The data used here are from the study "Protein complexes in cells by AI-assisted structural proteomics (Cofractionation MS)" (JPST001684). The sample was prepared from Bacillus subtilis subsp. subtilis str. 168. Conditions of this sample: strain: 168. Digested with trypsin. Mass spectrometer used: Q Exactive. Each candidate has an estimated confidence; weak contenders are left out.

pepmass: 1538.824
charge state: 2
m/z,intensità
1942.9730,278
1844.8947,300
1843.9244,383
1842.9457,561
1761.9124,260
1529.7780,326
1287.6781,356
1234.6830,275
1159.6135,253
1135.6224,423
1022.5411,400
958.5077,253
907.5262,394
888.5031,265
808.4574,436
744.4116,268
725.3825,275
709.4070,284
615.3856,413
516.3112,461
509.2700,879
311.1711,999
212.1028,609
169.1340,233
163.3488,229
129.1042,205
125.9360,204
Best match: VPTPNVSLVDLVAELNQEVTAE(me)EVNAALK (35%); other (65%)
Observed mass: 3075.633 Da
Annotation:
- a2, 169.1340
- PN internal, 212.1028
- PNV internal, 311.1711
- b5, 509.2700
- y5, 516.3112
- y6, 615.3856
- y7, 744.4116
- b8, 808.4574
- b9, 907.5262
- y9, 958.5077
- b10, 1022.5411
- b11, 1135.6224
- b12, 1234.6830
- y12, 1287.6781
- y14, 1529.7780
- y17, 1842.9457